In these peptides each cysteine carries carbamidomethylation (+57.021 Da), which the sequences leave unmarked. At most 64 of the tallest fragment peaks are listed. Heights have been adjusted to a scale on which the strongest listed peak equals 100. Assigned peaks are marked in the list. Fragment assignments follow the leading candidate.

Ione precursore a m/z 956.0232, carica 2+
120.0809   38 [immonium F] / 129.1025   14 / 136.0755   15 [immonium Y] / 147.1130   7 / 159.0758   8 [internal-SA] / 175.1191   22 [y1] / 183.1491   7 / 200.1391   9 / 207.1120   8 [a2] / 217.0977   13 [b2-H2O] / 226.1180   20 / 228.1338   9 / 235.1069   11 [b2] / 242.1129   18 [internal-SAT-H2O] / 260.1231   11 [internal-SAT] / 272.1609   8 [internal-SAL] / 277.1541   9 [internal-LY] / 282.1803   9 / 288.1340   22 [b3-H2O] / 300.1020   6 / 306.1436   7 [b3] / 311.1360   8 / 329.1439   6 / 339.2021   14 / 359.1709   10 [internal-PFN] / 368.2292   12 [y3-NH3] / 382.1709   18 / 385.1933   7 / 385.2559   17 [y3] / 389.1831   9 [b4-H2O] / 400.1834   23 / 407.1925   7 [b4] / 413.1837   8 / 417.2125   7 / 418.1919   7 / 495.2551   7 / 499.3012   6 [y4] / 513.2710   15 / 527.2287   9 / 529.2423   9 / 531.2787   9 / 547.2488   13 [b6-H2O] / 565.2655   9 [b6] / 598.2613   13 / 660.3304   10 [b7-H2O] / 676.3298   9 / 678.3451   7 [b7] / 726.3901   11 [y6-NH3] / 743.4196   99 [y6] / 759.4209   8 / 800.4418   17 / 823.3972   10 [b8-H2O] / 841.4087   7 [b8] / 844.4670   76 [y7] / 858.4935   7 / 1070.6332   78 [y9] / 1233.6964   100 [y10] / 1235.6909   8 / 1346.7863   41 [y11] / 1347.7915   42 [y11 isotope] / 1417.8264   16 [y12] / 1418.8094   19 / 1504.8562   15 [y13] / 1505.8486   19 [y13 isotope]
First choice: FSATSALYILTPFNPLR - 50%; or FSATSALYILTPFNPIR - 50%
The I/L forms fit the peaks equally well.

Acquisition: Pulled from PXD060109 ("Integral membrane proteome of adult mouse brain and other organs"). The sample analysed here came from Mus musculus. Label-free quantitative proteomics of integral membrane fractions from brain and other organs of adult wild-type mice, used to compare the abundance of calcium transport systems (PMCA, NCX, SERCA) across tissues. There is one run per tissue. The sample: genotype: wild type; material: forebrain; extract: integral membrane fraction (carbonate-extracted); time: adult. Digestion was done with trypsin.